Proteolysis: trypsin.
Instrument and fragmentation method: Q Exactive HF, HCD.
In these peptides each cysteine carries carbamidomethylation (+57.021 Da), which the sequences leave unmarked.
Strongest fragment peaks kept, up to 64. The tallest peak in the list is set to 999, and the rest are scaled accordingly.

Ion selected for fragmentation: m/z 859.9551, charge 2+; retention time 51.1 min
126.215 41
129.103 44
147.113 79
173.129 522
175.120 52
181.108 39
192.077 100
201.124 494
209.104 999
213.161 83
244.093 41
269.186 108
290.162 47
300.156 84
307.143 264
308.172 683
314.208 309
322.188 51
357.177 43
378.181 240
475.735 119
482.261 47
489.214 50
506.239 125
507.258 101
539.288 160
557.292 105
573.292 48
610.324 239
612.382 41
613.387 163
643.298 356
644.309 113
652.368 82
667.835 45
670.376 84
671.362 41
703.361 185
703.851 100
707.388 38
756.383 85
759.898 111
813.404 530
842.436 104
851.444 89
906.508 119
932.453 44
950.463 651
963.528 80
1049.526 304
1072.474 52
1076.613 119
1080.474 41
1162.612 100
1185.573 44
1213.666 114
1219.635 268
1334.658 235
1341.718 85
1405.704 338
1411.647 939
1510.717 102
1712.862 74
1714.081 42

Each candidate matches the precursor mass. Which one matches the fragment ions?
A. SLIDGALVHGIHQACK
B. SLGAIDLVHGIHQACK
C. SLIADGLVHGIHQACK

SLIADGLVHGIHQACK (C).

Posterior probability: 0.99
Peaks accounted for: 129.103 is y1-H2O, 147.113 is y1, 173.129 is a2, 201.124 is b2, 213.161 is int LV, 244.093 is int ADG, 300.156 is int IAD, 307.143 is y2, 308.172 is int HGI, 314.208 is b3, 357.177 is int IADG, 378.181 is y3, 475.735 is y8²⁺, 482.261 is b10²⁺, 489.214 is y4-NH3, 506.239 is y4, 539.288 is b6-H2O, 557.292 is b6, 573.292 is y10-NH3²⁺, 610.324 is y11²⁺, 643.298 is y5, 652.368 is b7-H2O, 667.835 is y12²⁺, 670.376 is b7, 671.362 is b13²⁺, 703.361 is y13²⁺, 756.383 is y6, 759.898 is y14²⁺, 813.404 is y7, 851.444 is parent-NH3²⁺, 906.508 is b9, 950.463 is y8, 963.528 is b10, 1049.526 is y9, 1076.613 is b11, 1162.612 is y10, 1213.666 is b12, 1219.635 is y11, 1334.658 is y12, 1341.718 is b13, 1405.704 is y13